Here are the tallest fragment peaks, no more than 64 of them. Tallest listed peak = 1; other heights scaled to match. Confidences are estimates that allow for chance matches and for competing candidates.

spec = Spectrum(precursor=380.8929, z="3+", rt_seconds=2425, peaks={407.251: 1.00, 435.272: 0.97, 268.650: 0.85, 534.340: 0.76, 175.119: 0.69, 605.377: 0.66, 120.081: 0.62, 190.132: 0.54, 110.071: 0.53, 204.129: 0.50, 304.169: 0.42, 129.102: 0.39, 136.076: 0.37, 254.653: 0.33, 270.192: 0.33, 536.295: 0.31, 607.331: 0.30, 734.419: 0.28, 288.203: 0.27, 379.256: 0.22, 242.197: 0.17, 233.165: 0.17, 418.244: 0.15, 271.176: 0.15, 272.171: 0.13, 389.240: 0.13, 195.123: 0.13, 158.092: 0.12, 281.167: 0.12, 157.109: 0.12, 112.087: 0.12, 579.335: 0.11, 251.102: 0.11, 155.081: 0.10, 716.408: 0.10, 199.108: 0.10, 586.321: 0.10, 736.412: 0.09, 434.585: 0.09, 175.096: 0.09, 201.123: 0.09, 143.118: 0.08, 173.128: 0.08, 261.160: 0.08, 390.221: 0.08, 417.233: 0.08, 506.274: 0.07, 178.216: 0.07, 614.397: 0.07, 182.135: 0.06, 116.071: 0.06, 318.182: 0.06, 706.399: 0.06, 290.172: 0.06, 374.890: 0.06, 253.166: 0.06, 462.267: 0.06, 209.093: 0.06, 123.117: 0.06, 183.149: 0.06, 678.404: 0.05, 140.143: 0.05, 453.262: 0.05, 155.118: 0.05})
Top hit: RLHEAVFLR - 0.99
Precursor error: +0.4 ppm
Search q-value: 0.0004
Source protein: Aminoacylase-1 (ACY1, Q03154)
Residues: 378-386
Protein's organism: Homo sapiens
Measured neutral mass: 1139.657 Da
Residues whose order the peaks leave open: R1-L2
Annotated peaks:
110.071: imm. H
112.087: imm. R-NH3
120.081: imm. F
157.109: y1-H2O+
158.092: y1-NH3+
175.119: y1+
195.123: b3-H2O++
204.129: b3++
233.165: int(FL-CO)
242.197: a2+
253.166: b2-NH3+
261.160: int(FL)
268.650: b4++
270.192: b2+
271.176: y2-NH3+
288.203: y2+
304.169: b5++
318.182: int(AVF)
374.890: p-H2O+++
379.256: a3+
389.240: b3-H2O+
390.221: b3-NH3+
407.251: b3+
418.244: y3-NH3+
435.272: y3+
534.340: y4+
536.295: b4+
579.335: a5+
605.377: y5+
607.331: b5+
678.404: a6+
706.399: b6+
716.408: y6-H2O+
734.419: y6+

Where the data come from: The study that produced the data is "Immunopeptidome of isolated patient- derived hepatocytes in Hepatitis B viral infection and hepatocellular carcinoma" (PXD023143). Taxon: Homo sapiens. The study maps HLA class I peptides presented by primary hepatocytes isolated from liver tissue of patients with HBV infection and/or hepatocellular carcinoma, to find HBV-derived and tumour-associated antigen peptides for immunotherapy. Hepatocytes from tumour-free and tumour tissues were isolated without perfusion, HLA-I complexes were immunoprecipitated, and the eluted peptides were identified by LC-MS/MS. Protease treatment was omitted before the peptides were measured. Spectra from Orbitrap Fusion Lumos, fragmentation method HCD.